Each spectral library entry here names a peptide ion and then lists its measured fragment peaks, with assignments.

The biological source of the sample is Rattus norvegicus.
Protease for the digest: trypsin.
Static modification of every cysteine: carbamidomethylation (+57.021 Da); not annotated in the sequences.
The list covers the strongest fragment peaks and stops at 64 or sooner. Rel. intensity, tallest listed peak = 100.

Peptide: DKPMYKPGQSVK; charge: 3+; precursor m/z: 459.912
101.071=5 immonium Q
102.055=2
104.053=3 immonium M
110.071=3
111.092=1
116.071=1
127.086=1
129.066=1
129.102=100 y1-H2O+
130.086=9 y1-NH3+
130.099=1
136.075=5 immonium Y
139.086=2
143.118=2
147.112=9 y1+
149.044=1
153.102=15
155.081=2
157.097=1
158.092=1
159.112=1
167.055=3
167.081=2
172.108=2
175.119=5
181.097=1
184.108=6
198.123=2
201.105=15
209.092=12
221.083=1
225.043=3
226.118=11 b2-H2O+
227.102=2 b2-NH3+
229.100=14
239.094=3
244.128=2 b2+
246.181=2 y2+
247.143=1
267.115=1
283.139=6 internal PGQ
288.203=1
292.164=5
299.061=2
308.176=4 y6++
333.212=3 y3+
352.161=2
370.171=4 internal PGQS
392.162=4 internal PMY
416.260=2
441.246=1
451.229=3
469.240=2 internal PGQSV
518.291=4 y5+
520.258=2 internal KPMY
544.319=2
567.802=2 y10++
597.335=2 y6-H2O+
615.344=24 y6+
645.366=1
743.437=3 y7+
906.503=4 y8+
1037.539=1 y9+
1038.547=1 y9+ M+1
Confidence in the match: firm

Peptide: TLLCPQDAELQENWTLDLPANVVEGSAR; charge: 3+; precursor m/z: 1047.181
101.071=8 immonium Q
110.071=4
115.087=4
120.081=11
130.065=33
131.118=7
133.043=10 immonium C(cam)
138.055=7
141.102=7 internal PA-CO
159.091=34 immonium W
169.097=9 internal PA
175.118=20 y1+
187.144=32 a2+
204.086=5
212.102=5
215.138=45 b2+
226.118=7 internal PQ
238.118=8
242.149=4 internal LQ
244.092=4 internal QD
258.108=4 internal QE
273.134=4 internal NW-CO
274.121=8 internal LC
283.139=12 internal PAN
284.124=4
301.129=5 internal NW
328.222=15 b3+
330.165=7 internal TLD
341.145=13 internal PQD
345.248=6
354.213=6
382.207=10 internal PANV
390.208=21 y4+
412.182=7 internal PQDA
488.253=7 b4+
500.264=5 y10++
501.174=4 internal CPQD
519.251=9 y5+
541.225=11 internal PQDAE
577.257=6
616.287=11
618.319=15 y6+
625.291=5
654.307=5 internal PQDAEL
672.828=6
701.252=4
717.387=5 y7+
782.365=5
831.429=9 y8+
902.466=7 y9+
904.397=19
911.407=4
982.495=4 y10-NH3+
994.454=5
999.518=100 y10+
1028.469=6 b9+
1090.461=11
1112.602=20 y11+
1205.486=6
1227.629=23 y12+
1231.565=5
1306.531=6
1340.713=14 y13+
1441.763=10 y14+
Confidence in the match: firm

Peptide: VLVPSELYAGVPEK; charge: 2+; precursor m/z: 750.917
101.071=9
102.055=7 immonium E
110.071=12
120.081=28
127.086=5
129.102=23 y1-H2O+
130.086=5 y1-NH3+
133.043=10
136.076=15 immonium Y
147.113=22 y1+
150.058=15
157.097=11 internal GV
159.091=10
167.081=9 internal PS-H2O
185.092=14 internal PS
185.165=79 a2+
212.103=5
213.159=100 b2+
227.102=15 internal PE
296.124=14 internal PSE-H2O
314.133=21 internal PSE
373.207=74 y3+
427.219=18 internal PSEL
529.295=10 y5+
600.334=9 y6+
718.338=9
763.398=11 y7+
789.414=7
817.405=10
1092.551=8 y10+
1189.602=9 y11+
1190.601=10 y11+ M+1
Confidence in the match: firm